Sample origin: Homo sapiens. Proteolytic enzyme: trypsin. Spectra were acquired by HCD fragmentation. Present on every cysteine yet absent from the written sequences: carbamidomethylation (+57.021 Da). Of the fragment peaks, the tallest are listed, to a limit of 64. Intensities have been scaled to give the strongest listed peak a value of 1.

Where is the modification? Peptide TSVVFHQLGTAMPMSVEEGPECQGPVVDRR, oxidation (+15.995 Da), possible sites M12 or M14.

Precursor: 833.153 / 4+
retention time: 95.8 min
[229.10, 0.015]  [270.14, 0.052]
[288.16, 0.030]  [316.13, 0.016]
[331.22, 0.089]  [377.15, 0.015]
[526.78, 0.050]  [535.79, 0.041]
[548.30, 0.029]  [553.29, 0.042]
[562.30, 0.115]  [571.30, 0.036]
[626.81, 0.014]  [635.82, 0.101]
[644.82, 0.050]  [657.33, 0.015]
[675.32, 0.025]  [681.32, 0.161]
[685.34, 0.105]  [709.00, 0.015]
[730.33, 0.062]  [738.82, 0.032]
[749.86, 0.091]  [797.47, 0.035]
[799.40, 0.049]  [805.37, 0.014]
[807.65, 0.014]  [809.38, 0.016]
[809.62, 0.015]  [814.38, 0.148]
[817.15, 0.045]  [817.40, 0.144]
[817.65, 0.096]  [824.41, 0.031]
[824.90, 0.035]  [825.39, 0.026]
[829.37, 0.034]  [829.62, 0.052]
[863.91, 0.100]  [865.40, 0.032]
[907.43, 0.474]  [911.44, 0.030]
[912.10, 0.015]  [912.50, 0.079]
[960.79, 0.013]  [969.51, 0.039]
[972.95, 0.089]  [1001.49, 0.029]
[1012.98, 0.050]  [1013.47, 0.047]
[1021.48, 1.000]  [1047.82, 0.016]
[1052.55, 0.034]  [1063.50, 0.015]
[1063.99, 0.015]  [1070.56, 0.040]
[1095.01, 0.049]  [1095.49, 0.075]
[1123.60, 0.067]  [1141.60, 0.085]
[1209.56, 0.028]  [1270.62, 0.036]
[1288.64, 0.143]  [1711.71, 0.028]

When tested against y18 3+ at 681.32, y18 2+ at 1021.48 and b12 at 1288.64, the placement at M12 holds and the placement at M14 does not. TSVVFHQLGTAM(ox)PMSVEEGPECQGPVVDRR, modified at M12.

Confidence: high
Fragment annotation: internal PM = 229.10 | b3-H2O = 270.14 | b3 = 288.16 | internal AM(ox)P = 316.13 | y2 = 331.22 | internal GTAM(ox) = 377.15 | b10-H2O 2+ = 526.78 | b10 2+ = 535.79 | b11-H2O 2+ = 562.30 | b11 2+ = 571.30 | b12-H2O 2+ = 635.82 | b12 2+ = 644.82 | y18 3+ = 681.32 | y12 2+ = 685.34 | y19 3+ = 730.33 | y13 2+ = 749.86 | b7 = 799.40 | y14-H2O 2+ = 805.37 | y14 2+ = 814.38 | precursor-CH4SO 4+ = 817.15 | precursor-CH4SO 4+ 13C = 817.40 | precursor-CH4SO 4+ 13C2 = 817.65 | y15 2+ = 863.91 | y16 2+ = 907.43 | b8 = 912.50 | b9 = 969.51 | y17 2+ = 972.95 | y18-NH3 2+ = 1012.98 | y18 2+ = 1021.48 | b10-H2O = 1052.55 | b10 = 1070.56 | y19 2+ = 1095.01 | b11-H2O = 1123.60 | b11 = 1141.60 | y22 2+ = 1209.56 | b12-H2O = 1270.62 | b12 = 1288.64